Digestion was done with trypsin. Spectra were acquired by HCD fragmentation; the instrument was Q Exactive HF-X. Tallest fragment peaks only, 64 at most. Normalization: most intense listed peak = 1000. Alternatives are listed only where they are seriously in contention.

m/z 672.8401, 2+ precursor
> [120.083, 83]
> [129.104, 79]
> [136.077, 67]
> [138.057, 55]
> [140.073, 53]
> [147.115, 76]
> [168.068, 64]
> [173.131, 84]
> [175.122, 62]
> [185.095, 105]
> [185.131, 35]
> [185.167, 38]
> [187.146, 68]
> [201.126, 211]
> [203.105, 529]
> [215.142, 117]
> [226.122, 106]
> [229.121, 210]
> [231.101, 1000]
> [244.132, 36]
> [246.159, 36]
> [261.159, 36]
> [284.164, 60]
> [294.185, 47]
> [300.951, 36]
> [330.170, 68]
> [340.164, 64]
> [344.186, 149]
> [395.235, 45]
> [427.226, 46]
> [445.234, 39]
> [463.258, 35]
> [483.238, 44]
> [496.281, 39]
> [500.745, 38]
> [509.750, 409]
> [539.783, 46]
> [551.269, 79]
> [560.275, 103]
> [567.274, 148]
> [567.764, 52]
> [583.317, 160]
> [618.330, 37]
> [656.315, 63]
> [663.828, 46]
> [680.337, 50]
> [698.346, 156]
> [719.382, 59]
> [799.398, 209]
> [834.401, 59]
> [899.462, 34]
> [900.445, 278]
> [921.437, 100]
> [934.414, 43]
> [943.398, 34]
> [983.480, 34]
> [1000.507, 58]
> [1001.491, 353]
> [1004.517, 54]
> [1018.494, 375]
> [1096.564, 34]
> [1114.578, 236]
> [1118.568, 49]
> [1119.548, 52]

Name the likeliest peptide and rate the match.
1. TELTTTN(+0.98)STTFK (prob. 99%)

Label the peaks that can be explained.
120.083 is imm(F) | 129.104 is y1-H2O | 147.115 is y1 | 187.146 is LT-CO internal | 203.105 is a2 | 215.142 is LT internal | 231.101 is b2 | 294.185 is y2 | 344.186 is b3 | 395.235 is y3 | 427.226 is b4-H2O | 445.234 is b4 | 496.281 is y4 | 583.317 is y5 | 663.828 is precursor-H2O^2 | 680.337 is y6-H2O | 698.346 is y6 | 799.398 is y7 | 900.445 is y8 | 983.480 is y9-H2O | 1001.491 is y9 | 1096.564 is y10-H2O | 1114.578 is y10

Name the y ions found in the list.
y1, y2, y3, y4, y5, y6, y7, y8, y9 and y10.

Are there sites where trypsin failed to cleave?
No.

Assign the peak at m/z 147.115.
m/z 147.115 is due to y1, that is, the last residue (K), charge 1+.

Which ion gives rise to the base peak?
The peak at m/z 231.101 comes from b2, that is, the first 2 residues (TE), charge 1+.